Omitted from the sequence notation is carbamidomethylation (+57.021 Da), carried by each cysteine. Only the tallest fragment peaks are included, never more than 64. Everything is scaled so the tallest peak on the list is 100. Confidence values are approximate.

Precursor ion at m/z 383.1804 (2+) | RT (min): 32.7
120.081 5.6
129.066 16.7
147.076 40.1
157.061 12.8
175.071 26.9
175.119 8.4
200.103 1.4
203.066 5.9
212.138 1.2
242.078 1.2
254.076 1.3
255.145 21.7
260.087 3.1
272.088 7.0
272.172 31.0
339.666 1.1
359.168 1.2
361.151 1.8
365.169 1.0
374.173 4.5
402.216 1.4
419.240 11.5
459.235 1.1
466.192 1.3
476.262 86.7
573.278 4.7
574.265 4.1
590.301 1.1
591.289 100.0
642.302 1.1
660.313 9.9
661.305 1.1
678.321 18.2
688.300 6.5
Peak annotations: 175.119 = y1 | 272.172 = y2 | 419.240 = y3 | 476.262 = y4 | 591.289 = y5 | 678.321 = y6 | 339.666 = y6^2+ | 175.071 = b2 | 255.145 = y2-NH3 | 402.216 = y3-NH3 | 459.235 = y4-NH3 | 574.265 = y5-NH3 | 660.313 = y6-H2O | 157.061 = b2-H2O | 272.088 = b3-H2O | 147.076 = a2 | 374.173 = p-H2O^2+ | 203.066 = int SN[Deamidated] | 242.078 = int SN[Deamidated]G-H2O | 260.087 = int SN[Deamidated]G | 120.081 = Imm-F
Putative peptide: SSN[Deamidated]GFPR (confidence 99%)
Explained intensity: 91% | Cleavages seen: 6 of 6 | Neutral mass: 764.346 Da

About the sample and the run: Organism(s): Homo sapiens. Fragmentation by HCD.